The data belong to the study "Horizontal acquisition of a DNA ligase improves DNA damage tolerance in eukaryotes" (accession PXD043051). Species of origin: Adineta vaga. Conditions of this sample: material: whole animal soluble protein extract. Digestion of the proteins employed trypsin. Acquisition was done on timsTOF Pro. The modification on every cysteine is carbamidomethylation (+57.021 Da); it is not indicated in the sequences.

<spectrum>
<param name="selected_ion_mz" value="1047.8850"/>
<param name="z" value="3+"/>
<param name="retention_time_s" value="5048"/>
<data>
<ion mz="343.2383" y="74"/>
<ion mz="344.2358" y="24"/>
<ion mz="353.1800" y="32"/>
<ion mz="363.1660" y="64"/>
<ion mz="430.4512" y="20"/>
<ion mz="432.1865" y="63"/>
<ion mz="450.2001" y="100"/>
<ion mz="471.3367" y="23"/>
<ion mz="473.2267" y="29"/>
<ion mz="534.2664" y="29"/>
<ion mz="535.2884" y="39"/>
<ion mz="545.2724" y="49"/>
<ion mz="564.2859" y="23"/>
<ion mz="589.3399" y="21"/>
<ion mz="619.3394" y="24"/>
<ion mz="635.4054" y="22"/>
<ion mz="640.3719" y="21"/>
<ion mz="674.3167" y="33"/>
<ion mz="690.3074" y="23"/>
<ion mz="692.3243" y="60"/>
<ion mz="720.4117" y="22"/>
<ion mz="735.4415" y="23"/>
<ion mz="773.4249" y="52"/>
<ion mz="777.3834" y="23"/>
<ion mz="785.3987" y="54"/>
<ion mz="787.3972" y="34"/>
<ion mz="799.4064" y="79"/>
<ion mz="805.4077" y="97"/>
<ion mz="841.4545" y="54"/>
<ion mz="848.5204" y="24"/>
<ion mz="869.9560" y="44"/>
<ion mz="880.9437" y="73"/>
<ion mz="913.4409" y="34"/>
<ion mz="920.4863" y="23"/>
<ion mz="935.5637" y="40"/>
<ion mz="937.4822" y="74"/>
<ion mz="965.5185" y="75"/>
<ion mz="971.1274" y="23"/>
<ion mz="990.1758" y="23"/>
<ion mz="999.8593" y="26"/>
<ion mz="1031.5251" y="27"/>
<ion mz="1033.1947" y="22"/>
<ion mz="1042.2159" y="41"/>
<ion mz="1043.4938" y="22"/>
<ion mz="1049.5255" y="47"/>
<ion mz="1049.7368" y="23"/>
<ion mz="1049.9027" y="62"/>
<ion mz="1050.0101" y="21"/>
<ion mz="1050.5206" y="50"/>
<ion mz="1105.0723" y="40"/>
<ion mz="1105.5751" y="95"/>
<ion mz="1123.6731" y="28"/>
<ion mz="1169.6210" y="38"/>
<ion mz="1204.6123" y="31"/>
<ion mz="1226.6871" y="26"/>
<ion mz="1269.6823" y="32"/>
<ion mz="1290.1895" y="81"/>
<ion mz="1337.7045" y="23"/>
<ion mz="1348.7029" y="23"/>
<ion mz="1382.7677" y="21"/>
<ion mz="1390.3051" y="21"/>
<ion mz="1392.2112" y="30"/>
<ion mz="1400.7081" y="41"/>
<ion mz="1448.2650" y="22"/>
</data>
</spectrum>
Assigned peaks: nothing assigned
Best hit: not identified